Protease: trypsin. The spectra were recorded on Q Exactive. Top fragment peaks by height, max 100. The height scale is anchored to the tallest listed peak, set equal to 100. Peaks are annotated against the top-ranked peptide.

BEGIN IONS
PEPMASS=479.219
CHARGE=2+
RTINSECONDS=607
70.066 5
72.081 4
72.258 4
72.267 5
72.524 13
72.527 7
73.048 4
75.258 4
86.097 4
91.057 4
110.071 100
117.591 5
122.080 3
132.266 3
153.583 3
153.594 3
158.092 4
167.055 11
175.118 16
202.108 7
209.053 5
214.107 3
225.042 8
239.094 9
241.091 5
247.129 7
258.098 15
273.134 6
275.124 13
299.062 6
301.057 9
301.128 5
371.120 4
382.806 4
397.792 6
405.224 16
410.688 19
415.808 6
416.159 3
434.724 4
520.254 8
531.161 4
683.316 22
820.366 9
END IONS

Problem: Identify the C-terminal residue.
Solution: R (arginine).

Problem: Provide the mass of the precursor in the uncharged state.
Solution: 956.423 Da, the result of (m/z minus 1.00728) times 2.

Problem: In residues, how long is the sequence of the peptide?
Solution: Number of residues: 7.

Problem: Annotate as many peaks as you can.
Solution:
mz,ion
175.12,y(1)
405.22,y(3)
520.25,y(4)
683.32,y(5)
820.37,y(6)
410.69,y(6) 2+
275.12,b(2)
158.09,y(1)-NH3
247.13,a(2)
273.13,internal HY-CO
301.13,internal HY
72.08,immonium V
110.07,immonium H

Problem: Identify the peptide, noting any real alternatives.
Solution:
* HHYDMVR (very strong)